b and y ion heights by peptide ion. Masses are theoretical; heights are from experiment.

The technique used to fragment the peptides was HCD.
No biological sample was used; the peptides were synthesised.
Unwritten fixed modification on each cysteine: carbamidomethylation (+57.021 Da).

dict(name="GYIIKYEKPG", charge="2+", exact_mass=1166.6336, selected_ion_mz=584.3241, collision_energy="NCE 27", mz_array=[173.092,221.092,301.187,334.176,361.198,417.740,430.230,447.260,474.282,546.808,555.813,593.293,721.388,738.419,834.472,867.461,947.556,995.556], intensity_array=[100,23,11,62,7,17,5,17,35,9,7,29,41,17,32,27,10,30], assignment=["y(2)","b(2)","y(3)","b(3)","y(6)++","y(7)++","y(4)","b(4)","y(8)++","b(9)++","y(9)++","y(5)","y(6)","b(6)","y(7)","b(7)","y(8)","b(8)"])

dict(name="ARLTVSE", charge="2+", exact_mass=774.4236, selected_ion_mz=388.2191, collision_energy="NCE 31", mz_array=[148.060,221.642,228.146,235.092,314.692,341.230,442.277,541.346,628.378], intensity_array=[100,1,14,68,2,6,68,52,22], assignment=["y(1)","b(4)++","b(2)","y(2)","b(6)++","b(3)","b(4)","b(5)","b(6)"])

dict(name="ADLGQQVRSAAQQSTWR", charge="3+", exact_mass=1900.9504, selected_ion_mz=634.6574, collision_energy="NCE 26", mz_array=[175.119,187.071,300.155,357.177,361.198,403.201,462.246,513.770,549.278,595.805,613.318,645.339,677.337,709.368,712.362,773.398,801.908,805.395,858.450,876.432,915.964,1026.533,1097.570], intensity_array=[11,10,7,5,2,2,2,3,16,20,8,23,18,41,2,26,100,10,36,11,7,2,3], assignment=["y(1)","b(2)","b(3)","b(4)","y(2)","y(6)++","y(3)","b(10)++","y(4)","y(10)++","b(12)++","y(11)++","y(5)","y(12)++","b(7)","y(13)++","y(14)++","y(6)","y(15)++","y(7)","y(16)++","b(10)","b(11)"])

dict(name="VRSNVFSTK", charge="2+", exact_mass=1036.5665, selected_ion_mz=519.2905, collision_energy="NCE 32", mz_array=[147.113,248.160,335.193,457.252,482.261,556.320,703.389,782.404,790.421,891.468], intensity_array=[100,73,55,18,18,91,82,18,64,36], assignment=["y(1)","y(2)","y(3)","b(4)","y(4)","b(5)","b(6)","y(7)","b(7)","b(8)"])

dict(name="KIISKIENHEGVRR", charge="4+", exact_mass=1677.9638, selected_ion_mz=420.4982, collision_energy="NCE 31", mz_array=[175.119,242.186,244.159,289.823,308.680,355.270,370.532,377.209,413.230,434.231,442.241,442.302,479.936,487.310,498.752,517.630,555.294,616.353,619.342,662.858,719.400], intensity_array=[18,8,8,2,3,2,2,7,14,18,39,2,45,6,37,7,57,2,26,100,18], assignment=["y(1)","b(2)","y(4)++","y(7)+++","y(5)++","b(3)","y(9)+++","y(6)++","y(10)+++","y(7)++","y(11)+++","b(4)","y(12)+++","y(4)","y(8)++","y(13)+++","y(9)++","y(5)","y(10)++","y(11)++","y(12)++"])

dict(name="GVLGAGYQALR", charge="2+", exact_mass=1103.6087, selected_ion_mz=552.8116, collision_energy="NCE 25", mz_array=[157.097,175.119,270.181,288.203,327.203,359.240,389.714,398.240,418.225,455.261,474.767,487.299,524.301,618.325,650.362,707.383,778.421,835.442,948.526], intensity_array=[24,7,21,5,10,9,9,14,6,4,100,14,1,1,13,57,24,83,19], assignment=["b(2)","y(1)","b(3)","y(2)","b(4)","y(3)","y(7)++","b(5)","y(8)++","b(6)","y(9)++","y(4)","y(10)++","b(7)","y(5)","y(6)","y(7)","y(8)","y(9)"])

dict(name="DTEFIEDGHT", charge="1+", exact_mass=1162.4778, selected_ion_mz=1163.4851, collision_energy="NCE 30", mz_array=[217.082,257.124,314.146,346.124,429.173,493.193,558.215,606.277,671.299,818.368,907.368,1048.458], intensity_array=[14,89,68,100,78,98,71,29,40,26,11,12], assignment=["b(2)","y(2)","y(3)","b(3)","y(4)","b(4)","y(5)","b(5)","y(6)","y(7)","b(8)","y(9)"])

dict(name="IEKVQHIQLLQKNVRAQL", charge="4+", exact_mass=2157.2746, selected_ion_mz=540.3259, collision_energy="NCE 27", mz_array=[132.102,243.134,368.211,414.756,424.753,470.297,475.296,487.299,488.782,520.983,545.324,558.002,586.367,591.870,596.692,601.866,633.714,639.390,655.899,665.896,676.401,682.404,700.410,712.441,735.415,780.970,828.505,845.000,894.534], intensity_array=[11,26,7,7,7,4,4,11,7,7,19,7,15,7,19,11,19,100,19,11,37,74,26,11,11,7,7,4,4], assignment=["y(1)","b(2)","b(6)++","y(7)++","b(7)++","b(4)","y(12)+++","y(4)","b(8)++","y(13)+++","b(9)++","b(14)+++","y(5)","y(10)++","y(15)+++","b(10)++","b(16)+++","y(16)+++","y(11)++","b(11)++","b(17)+++","y(17)+++","y(6)","y(12)++","b(6)","y(13)++","y(7)","y(14)++","y(15)++"])